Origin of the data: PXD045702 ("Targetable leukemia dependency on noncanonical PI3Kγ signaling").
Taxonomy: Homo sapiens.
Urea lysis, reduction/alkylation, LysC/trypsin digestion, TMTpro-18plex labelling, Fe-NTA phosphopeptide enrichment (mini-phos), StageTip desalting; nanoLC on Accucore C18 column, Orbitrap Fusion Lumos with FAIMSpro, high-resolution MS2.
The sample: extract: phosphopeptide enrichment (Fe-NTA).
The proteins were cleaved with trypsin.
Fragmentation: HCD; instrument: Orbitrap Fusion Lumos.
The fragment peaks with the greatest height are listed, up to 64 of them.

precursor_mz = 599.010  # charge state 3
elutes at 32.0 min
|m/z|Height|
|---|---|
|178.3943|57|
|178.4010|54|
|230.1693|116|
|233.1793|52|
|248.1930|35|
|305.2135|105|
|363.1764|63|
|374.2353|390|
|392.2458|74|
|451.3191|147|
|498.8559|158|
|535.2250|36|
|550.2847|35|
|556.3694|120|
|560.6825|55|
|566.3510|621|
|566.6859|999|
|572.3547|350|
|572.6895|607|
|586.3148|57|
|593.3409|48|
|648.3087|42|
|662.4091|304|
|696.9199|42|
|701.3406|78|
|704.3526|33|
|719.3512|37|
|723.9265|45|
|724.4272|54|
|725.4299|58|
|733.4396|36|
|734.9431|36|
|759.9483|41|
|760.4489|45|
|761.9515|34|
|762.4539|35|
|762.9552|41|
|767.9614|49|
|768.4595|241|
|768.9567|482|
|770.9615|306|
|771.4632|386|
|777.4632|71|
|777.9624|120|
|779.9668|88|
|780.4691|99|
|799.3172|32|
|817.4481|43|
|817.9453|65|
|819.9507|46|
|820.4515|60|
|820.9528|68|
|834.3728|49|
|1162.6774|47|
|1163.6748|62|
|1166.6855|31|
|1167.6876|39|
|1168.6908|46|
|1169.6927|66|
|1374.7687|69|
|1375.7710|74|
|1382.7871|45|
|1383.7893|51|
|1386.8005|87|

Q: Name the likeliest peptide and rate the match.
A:
1. [+304.2071]-S[+79.9663]PDDLK[+304.2071]K[+304.2071], 98%

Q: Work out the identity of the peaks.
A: {"precursor-98(3+) M+1": 566.6859, "precursor-98(3+)": 566.3510, "y6(2+)": 662.4091, "y3(2+)": 498.8559, "y1": 451.3191, "y4(2+)": 556.3694, "intact tag": 305.2135, "b4-98": 701.3406, "b3-98": 586.3148, "b4": 799.3172}

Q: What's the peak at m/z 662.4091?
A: Identity of m/z 662.4091: y6(2+) - the last 6 residues (PDDLKK), charge 2+.

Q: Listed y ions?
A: y1, y3, y4 and y6.

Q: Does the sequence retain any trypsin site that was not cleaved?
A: Yes: after K6 (1 in all).